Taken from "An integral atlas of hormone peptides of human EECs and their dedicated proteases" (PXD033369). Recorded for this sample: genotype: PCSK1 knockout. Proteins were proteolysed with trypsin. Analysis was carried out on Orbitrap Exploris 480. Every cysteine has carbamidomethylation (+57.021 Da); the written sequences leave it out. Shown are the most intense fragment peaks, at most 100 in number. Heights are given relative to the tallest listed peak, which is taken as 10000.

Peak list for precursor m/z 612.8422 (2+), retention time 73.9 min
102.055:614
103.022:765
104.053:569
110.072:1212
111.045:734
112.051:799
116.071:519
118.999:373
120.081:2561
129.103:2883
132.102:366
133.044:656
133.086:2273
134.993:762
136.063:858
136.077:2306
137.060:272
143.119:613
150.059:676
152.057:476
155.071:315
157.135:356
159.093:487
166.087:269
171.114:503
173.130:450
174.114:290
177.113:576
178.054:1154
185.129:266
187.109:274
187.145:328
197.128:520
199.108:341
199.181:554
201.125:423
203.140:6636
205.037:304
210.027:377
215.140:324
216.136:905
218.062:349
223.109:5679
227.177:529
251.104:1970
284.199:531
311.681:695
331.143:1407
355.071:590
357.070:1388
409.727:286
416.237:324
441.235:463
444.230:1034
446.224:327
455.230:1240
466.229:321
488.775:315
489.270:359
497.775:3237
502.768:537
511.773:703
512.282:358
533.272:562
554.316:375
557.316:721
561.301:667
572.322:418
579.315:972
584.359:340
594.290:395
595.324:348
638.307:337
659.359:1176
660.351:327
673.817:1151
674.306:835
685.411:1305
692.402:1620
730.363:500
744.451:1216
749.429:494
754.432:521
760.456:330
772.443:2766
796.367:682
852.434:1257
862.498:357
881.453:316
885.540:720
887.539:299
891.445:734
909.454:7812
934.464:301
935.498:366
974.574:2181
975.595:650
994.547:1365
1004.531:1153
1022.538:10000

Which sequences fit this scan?
  SYSKLLCGLLA | high, 99%

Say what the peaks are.
203.140 y(2) | 533.272 y(5) | 887.539 y(8) | 974.574 y(9) | 251.104 b(2) | 466.229 b(4) | 579.315 b(5) | 692.402 b(6) | 852.434 b(7) | 909.454 b(8) | 455.230 b(8)^2 | 1022.538 b(9) | 511.773 b(9)^2 | 185.129 y(2)-H2O | 561.301 b(5)-H2O | 891.445 b(8)-H2O | 446.224 b(8)-H2O^2 | 1004.531 b(9)-H2O | 502.768 b(9)-H2O^2 | 223.109 a(2) | 881.453 a(8) | 994.547 a(9) | 143.119 int(GL-CO) | 171.114 int(GL) | 199.181 int(LL-CO) | 216.136 int(SK) | 218.062 int(CG) | 227.177 int(LL) | 284.199 int(GLL) | 331.143 int(LCG) | 444.230 int(LLCG) | 133.044 C(cam) immonium | 136.077 Y immonium

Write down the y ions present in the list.
y2, y5, y8 and y9.

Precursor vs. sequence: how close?
Compared with the calculated m/z (612.8365), the error amounts to +9.3 ppm.

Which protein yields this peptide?
Macrophage migration inhibitory factor (MIF, P14174), residues 75 to 85.

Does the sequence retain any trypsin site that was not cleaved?
Missed cleavages: 1; C-terminal to K4.